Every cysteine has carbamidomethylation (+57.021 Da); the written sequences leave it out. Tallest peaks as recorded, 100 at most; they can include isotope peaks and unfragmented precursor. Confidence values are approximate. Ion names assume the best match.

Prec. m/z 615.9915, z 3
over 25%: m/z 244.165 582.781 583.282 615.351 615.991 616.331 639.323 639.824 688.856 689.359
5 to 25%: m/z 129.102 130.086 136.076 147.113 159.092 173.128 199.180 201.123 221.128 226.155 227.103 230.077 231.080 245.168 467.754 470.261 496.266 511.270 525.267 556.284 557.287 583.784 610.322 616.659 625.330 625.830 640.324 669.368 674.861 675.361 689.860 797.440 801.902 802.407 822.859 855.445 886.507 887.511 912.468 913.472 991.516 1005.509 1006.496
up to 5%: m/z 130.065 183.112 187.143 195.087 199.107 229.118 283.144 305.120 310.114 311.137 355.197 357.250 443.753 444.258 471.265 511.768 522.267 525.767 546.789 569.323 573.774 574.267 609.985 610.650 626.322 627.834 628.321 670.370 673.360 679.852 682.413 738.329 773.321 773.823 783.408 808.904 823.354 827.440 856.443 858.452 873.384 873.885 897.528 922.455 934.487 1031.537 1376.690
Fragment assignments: 147.113 is y1, 244.165 is y2, 470.261 is y4, 569.323 is y5, 682.413 is y6, 797.440 is y7, 467.754 is y8²⁺, 991.516 is y9, 496.266 is y9²⁺, 556.284 is b5, 669.368 is b6, 855.445 is b7, 912.468 is b8, 525.267 is b9²⁺, 582.781 is b10²⁺, 639.323 is b11²⁺, 688.856 is b12²⁺, 801.902 is b14²⁺, 129.102 is y1-H2O, 130.086 is y1-NH3, 226.155 is y2-H2O, 355.197 is y3-H2O, 573.774 is b10-H2O²⁺, 574.267 is b10-NH3²⁺, 679.852 is b12-H2O²⁺, 609.985 is precursor-H2O³⁺, 610.322 is precursor-NH3³⁺, 615.991 is precursor³⁺, 195.087 is GH internal, 199.107 is PE-CO internal, 201.123 is DL-CO internal, 227.103 is PE internal, 229.118 is DL internal, 230.077 is ND internal, 310.114 is GHD internal, 159.092 is imm W, 231.080 is ND internal 13C, 245.168 is y2 13C, 471.265 is y4 13C, 525.767 is b9²⁺ 13C, 557.287 is b5 13C, 583.282 is b10²⁺ 13C, 583.784 is b10²⁺ 13C2, 616.331 is precursor³⁺ 13C, 639.824 is b11²⁺ 13C, 640.324 is b11²⁺ 13C2, 670.370 is b6 13C, 689.359 is b12²⁺ 13C, 689.860 is b12²⁺ 13C2, 802.407 is b14²⁺ 13C, 856.443 is b7 13C, 913.472 is b8 13C
Assignment: RGINDLWGHDLVPEPK
Match confidence: firm
Mods: none; Monoisotopic mass: 1844.9533 Da; Mass error: -0.4 ppm; Share of listed intensity explained: 72%; Bonds covered: 10 of 15

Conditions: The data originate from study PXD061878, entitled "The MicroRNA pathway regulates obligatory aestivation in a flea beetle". Species: Psylliodes chrysocephalus. Recorded for this sample: material: whole body, adult females (pool of 4). The digesting enzyme was trypsin. The fragmentation method was HCD, and the measurements were made on Q Exactive.